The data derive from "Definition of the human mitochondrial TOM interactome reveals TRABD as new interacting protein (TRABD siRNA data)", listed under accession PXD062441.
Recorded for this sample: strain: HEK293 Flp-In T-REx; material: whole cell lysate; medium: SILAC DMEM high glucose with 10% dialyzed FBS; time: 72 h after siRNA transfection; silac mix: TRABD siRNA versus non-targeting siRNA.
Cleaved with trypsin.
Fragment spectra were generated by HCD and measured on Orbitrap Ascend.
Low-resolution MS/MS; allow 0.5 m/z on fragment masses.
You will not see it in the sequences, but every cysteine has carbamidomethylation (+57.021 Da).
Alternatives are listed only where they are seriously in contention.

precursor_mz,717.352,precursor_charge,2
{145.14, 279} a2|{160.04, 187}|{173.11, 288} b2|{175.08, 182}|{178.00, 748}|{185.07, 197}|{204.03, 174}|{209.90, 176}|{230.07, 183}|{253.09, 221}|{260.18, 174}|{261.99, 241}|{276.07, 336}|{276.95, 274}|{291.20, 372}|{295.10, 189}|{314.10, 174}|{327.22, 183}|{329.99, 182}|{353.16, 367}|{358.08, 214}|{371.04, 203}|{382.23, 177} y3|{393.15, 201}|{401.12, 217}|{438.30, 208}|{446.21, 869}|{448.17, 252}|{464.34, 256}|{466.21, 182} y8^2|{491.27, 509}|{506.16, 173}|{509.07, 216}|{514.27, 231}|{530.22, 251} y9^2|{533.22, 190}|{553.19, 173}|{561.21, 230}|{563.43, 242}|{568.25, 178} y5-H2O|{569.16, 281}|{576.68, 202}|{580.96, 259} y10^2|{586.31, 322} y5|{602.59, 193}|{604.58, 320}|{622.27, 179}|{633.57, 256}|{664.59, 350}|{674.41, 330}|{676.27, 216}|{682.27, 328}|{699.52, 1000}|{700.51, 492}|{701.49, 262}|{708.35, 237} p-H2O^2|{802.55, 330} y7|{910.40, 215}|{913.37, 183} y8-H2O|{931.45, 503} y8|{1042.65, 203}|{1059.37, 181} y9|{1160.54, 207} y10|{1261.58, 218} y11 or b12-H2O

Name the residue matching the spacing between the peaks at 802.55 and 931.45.
The match is glutamate (E): gap 128.90, residue mass 129.04.

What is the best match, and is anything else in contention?
TATTQETDGFQVK[Label:13C(6)15N(2)] [very strong]

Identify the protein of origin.
SWI/SNF-related matrix-associated actin-dependent regulator of chromatin subfamily D member 1 (SMARCD1, Q96GM5), residues 261 to 273.